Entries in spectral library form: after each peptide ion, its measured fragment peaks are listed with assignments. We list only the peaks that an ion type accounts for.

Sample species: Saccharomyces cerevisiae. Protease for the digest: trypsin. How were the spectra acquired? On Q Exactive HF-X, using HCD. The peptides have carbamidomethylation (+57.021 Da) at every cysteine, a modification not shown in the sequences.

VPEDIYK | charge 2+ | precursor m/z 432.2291
[70.066, 42] imm(P)
[72.081, 100] imm(V)
[84.081, 6] imm(K-NH3)
[86.097, 5] imm(L/I)
[129.102, 13] y1-H2O
[130.086, 8] y1-NH3
[136.076, 9] imm(Y)
[147.113, 18] y1
[169.133, 7] a2
[197.129, 4] b2
[199.108, 7] int(PE-CO)
[227.102, 9] int(PE)
[245.077, 2] int(ED)
[292.165, 2] y2-H2O
[310.176, 13] y2
[342.129, 23] int(PED)
[358.161, 3] int(EDI)
[373.693, 1] y6-H2O++
[382.695, 100] y6++
[423.260, 6] y3
[441.199, 2] b4
[455.213, 16] int(PEDI)
[538.288, 10] y4
[618.272, 5] int(PEDIY)
[649.313, 2] y5-H2O
[667.329, 19] y5
[764.382, 33] y6
Confidence: near certain, 99%

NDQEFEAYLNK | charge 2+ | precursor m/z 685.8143
[101.071, 73] imm(Q)
[120.081, 43] imm(F)
[129.103, 81] y1-H2O
[136.076, 94] imm(Y)
[230.077, 83] b2
[261.156, 77] y2
[340.126, 37] b3-H2O
[358.135, 58] b3
[374.240, 51] y3
[487.174, 43] b4
[537.307, 70] y4
[608.340, 61] y5
[737.388, 44] y6
[884.445, 100] y7
[1013.488, 58] y8
[1141.570, 47] y9
Confidence: near certain, 99%